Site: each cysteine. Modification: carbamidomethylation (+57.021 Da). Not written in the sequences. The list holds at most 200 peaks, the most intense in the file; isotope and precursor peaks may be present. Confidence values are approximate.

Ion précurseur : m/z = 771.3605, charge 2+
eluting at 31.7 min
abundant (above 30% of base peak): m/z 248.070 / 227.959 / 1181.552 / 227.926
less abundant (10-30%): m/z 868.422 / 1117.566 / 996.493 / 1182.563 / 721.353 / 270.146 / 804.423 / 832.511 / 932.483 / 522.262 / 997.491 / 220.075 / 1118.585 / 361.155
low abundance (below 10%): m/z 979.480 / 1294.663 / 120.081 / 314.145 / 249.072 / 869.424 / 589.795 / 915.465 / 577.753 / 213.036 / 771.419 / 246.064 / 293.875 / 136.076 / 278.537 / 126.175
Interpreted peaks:
- y4, 522.262
- y6 +AQ, 721.353
- y7 +F, 868.422
- y8 +Q, 996.493
- y10 +GQ, 1181.552
- y11 +I, 1294.663
- b2 +SC, 248.070
- b3 +I, 361.155
- y7-CH4SO, 804.423
- y8-CH4SO, 932.483
- y10-CH4SO, 1117.566
- a2, 220.075
- internal GQQ, 314.145
- Imm-F, 120.081
- b2 iso1, 249.072
- y7 iso1, 869.424
- y8 iso1, 997.491
- y10 iso1, 1182.563
Likeliest peptide: SCIGQQFAQM(+15.99)EVK, probability 99%
Molecular formula: C64H104N18O22S2 | Calculated monoisotopic mass: 1540.7014 Da | Precursor mass error: +3.3 ppm | Intensity explained: 65% | Backbone bonds with an ion: 6 of 12

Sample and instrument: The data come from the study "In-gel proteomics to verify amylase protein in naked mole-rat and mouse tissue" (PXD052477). Organisms in this study: Mus musculus and Heterocephalus glaber. Sample details: extract: in-gel tryptic digest. Protease for the digest: trypsin. Instrument: Orbitrap Exploris 480 (fragmentation by HCD).